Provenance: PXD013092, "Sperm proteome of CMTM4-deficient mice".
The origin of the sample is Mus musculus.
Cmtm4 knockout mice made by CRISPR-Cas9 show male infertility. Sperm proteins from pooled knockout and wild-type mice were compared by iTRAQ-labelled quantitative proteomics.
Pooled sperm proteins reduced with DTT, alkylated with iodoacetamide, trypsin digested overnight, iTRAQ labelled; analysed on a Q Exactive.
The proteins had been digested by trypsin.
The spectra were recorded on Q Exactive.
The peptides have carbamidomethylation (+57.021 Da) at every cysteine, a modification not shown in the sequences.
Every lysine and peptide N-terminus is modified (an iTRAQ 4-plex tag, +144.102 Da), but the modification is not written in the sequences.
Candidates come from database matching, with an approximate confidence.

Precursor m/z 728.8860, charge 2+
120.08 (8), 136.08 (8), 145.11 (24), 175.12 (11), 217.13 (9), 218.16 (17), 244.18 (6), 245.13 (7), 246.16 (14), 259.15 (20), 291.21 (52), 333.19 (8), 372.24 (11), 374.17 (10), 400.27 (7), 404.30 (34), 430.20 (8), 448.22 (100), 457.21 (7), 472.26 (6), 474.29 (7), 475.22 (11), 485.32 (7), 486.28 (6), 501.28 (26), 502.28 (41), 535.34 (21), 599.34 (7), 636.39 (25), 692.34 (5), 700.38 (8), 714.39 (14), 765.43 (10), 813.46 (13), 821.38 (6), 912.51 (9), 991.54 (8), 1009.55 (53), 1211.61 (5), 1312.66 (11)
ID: TSDPFETMLK
Posterior probability: 99%
Close rivals: n/a
Chemical formula: C59[13C]6H105N13[15N]2O20S
Calculated monoisotopic mass: 1455.7523 Da
Precursor mass error: +3.5 ppm
Cleavages seen: 8 of 9
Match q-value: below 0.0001
Species: Mus musculus
Measured neutral mass: 1455.757 Da
Annotation:
120.08 8 F immonium
136.08 8 ?
145.11 24 cleaved tag
175.12 11 ?
217.13 9 int(PF-CO)
218.16 17 a1
244.18 6 ?
245.13 7 int(PF)
246.16 14 b1
259.15 20 ?
291.21 52 y1
333.19 8 b2
372.24 11 ?
374.17 10 int(PFE)
400.27 7 ?
404.30 34 y2
430.20 8 b3-H2O
448.22 100 b3
457.21 7 ?
472.26 6 ?
474.29 7 ?
475.22 11 int(PFET)
485.32 7 ?
486.28 6 ?
501.28 26 ?
502.28 41 ?
535.34 21 y3
599.34 7 ?
636.39 25 y4
692.34 5 b5
700.38 8 ?
714.39 14 ?
765.43 10 y5
813.46 13 ?
821.38 6 b6
912.51 9 ?
991.54 8 y7-H2O
1009.55 53 y7
1211.61 5 y9
1312.66 11 ?